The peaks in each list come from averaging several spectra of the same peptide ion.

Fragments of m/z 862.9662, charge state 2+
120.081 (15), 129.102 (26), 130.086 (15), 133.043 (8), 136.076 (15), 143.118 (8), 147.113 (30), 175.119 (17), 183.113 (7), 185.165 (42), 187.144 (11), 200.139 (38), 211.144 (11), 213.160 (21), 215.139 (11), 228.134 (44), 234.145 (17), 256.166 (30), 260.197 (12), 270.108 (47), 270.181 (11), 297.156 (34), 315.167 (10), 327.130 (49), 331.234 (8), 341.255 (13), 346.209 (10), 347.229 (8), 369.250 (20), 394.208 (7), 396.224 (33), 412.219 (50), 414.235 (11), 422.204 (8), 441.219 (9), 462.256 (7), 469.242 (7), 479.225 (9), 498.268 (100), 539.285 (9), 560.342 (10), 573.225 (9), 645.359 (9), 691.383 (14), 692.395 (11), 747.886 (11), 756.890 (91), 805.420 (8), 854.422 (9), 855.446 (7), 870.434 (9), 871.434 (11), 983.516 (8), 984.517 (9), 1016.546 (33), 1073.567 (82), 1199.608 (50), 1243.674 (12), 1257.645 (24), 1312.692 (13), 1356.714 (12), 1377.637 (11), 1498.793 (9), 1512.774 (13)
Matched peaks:
| m/z | ion |
|---|---|
| 129.102 | y_1-H2O |
| 130.086 | y_1-NH3 |
| 147.113 | y_1 |
| 185.165 | a_2 |
| 213.160 | b_2 |
| 228.134 | int GIG |
| 260.197 | y_2 |
| 270.108 | int PGD |
| 327.130 | int PGDG |
| 331.234 | y_3 |
| 414.235 | int TQAL |
| 539.285 | b_6 |
| 560.342 | y_5 |
| 691.383 | y_6 |
| 692.395 | y_6 iso1 |
| 747.886 | y_15-H2O 2+ |
| 756.890 | y_15 2+ |
| 1016.546 | y_9 |
| 1073.567 | y_10 |
| 1243.674 | y_12 |
| 1512.774 | y_15 |
Candidate: VLPGDGIGPEVMTQALK
Conf.: confident, 99%
Share of listed intensity explained: 45% | Cleavages seen: 10 of 16 | Species: Escherichia coli | Residues the ladder does not order: V1-L2, P3-D5, P9-V11, T13-Q14

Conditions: The sample derives from Escherichia coli. Fragmentation | HCD.